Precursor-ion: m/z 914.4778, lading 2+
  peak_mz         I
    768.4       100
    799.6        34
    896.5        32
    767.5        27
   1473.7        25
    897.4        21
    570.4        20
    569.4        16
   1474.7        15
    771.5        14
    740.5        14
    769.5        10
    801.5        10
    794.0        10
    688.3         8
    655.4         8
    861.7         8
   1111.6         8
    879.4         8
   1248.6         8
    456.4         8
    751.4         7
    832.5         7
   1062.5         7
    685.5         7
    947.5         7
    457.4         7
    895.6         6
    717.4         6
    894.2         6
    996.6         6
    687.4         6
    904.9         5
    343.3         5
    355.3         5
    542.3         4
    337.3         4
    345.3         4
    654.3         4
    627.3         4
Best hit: KLLPQWDDDQIESLK (fairly high, 90%)
Modifications: none | Precursor error: -0.2 ppm | Share of listed intensity explained: 21% | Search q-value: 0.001 | Species: Saccharomyces cerevisiae | Measured neutral mass: 1826.941 Da | Order not shown by the fragments: K1-L2, P4-Q5, Q10-K15
Peak labels: 717.4 y6, 832.5 y7, 947.5 y8, 1062.5 y9, 1248.6 y10, 1473.7 y12, 794.0 y13++, 355.3 b3, 996.6 b8, 1111.6 b9, 337.3 b3-H2O, 1474.7 y12 M+1

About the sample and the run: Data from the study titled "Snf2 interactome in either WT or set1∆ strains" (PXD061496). Taxonomy: Saccharomyces cerevisiae. Enzymatic digestion was performed using trypsin. Recorded on Orbitrap Fusion. Fragment tolerance: 0.5 m/z.